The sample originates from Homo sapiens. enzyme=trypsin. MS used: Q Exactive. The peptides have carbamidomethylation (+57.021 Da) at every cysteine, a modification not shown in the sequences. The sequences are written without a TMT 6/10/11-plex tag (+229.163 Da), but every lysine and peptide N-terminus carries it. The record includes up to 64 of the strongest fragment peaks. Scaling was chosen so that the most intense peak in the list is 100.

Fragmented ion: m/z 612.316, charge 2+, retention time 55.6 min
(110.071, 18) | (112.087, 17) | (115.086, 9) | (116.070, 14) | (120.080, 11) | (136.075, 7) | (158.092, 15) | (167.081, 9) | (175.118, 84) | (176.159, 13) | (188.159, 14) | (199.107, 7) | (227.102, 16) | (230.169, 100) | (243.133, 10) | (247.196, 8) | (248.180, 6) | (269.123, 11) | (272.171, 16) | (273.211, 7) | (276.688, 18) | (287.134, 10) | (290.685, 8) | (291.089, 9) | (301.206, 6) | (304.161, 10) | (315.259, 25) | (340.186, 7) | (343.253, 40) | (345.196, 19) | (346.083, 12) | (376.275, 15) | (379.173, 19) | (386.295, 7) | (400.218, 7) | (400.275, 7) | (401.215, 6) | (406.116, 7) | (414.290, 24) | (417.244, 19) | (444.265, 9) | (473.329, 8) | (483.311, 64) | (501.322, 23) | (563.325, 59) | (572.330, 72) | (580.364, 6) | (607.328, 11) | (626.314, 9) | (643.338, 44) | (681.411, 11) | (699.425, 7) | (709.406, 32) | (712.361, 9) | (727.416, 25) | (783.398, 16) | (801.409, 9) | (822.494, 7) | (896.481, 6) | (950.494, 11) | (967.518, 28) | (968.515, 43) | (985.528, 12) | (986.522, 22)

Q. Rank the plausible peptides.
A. LAS(ph)PELER (confidence 99%)

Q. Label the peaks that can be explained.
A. imm. R-NH3 = 112.087, y1-NH3 = 158.092, y1 = 175.118, internal PE-CO = 199.107, internal PE = 227.102, tag ion = 230.169, internal EL = 243.133, y2-NH3 = 287.134, y2 = 304.161, a1 = 315.259, internal PEL = 340.186, b1 = 343.253, a2 = 386.295, y3-NH3 = 400.218, b2 = 414.290, y3 = 417.244, b3-H3PO4 = 483.311, precursor-H3PO4 2+ = 563.325, b4-H3PO4 = 580.364, y5-NH3 = 626.314, y5 = 643.338, b5-H3PO4 = 709.406, y6-H3PO4 = 712.361, y7-H3PO4 = 783.398, b6-H3PO4 = 822.494

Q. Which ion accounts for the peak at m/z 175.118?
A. The ion observed at m/z 175.118 is y1. It represents the last residue (R), charge 1+.

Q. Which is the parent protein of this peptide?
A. Transcription factor JunD (JUND, P17535), residues 98 to 105; it is shared, with other genes numbering 1.

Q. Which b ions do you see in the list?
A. b1 and b2.

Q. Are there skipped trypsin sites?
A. Zero missed sites.